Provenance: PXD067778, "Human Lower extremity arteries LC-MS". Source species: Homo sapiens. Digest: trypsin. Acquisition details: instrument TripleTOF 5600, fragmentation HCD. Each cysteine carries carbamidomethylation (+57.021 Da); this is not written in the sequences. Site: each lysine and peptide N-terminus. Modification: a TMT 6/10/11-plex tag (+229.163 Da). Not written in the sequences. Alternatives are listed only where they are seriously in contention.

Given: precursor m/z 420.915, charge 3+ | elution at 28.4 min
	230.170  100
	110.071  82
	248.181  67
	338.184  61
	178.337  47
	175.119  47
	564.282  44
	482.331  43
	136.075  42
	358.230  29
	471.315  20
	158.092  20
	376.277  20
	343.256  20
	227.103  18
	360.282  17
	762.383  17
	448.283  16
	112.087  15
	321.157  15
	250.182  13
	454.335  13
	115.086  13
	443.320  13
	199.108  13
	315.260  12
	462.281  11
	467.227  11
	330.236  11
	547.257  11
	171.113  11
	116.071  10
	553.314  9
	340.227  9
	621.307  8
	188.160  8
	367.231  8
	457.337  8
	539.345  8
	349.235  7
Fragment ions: imm(R-NH3) 112.087 | imm(Y) 136.075 | y1-NH3+ 158.092 | PT-CO internal 171.113 | y1+ 175.119 | PT internal 199.108 | PE internal 227.103 | whole tag 230.170 | b2++ 250.182 | a1+ 315.260 | y2-NH3+ 321.157 | y2+ 338.184 | b4-H2O++ 340.227 | b1+ 343.256 | b4++ 349.235 | b6++ 462.281 | y3+ 467.227 | b2-NH3+ 482.331 | y4-NH3+ 547.257 | y4+ 564.282 | y6+ 762.383
Putative IDs:
1. LRPTPEYR [99%]
Intensity explained: 57%; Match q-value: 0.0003; Taxon: Homo sapiens; Order taken from the database: P3-T4